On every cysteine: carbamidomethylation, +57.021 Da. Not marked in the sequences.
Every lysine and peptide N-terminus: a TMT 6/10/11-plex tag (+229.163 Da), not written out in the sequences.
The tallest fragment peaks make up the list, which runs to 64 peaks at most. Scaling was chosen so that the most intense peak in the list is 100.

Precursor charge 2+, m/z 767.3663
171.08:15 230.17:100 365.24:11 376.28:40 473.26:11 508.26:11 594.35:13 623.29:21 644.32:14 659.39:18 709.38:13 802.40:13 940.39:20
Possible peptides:
1. YDDMADSMK, very strong
Molecular formula: C59[13C]8H106N12[15N]2O22S2
Monoisotopic mass: 1532.7257 Da
Precursor mass error: -5.0 ppm
Backbone bonds with an ion: 5 of 8
Neutral mass: 1532.718 Da
Order not shown by the fragments: Y1-D2, M4-A5, S7-M8
Peaks accounted for:
376.28	y1
594.35	y3
709.38	y4
508.26	b2
623.29	b3
940.39	b6
365.24	a1
230.17	cleaved tag

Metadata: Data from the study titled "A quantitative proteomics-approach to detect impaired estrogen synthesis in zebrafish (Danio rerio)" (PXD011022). Derived from Danio rerio. Sample details: material: testis; time: 21 days exposure. Enzymatic digestion was performed using trypsin. The instrument in this experiment was Q Exactive.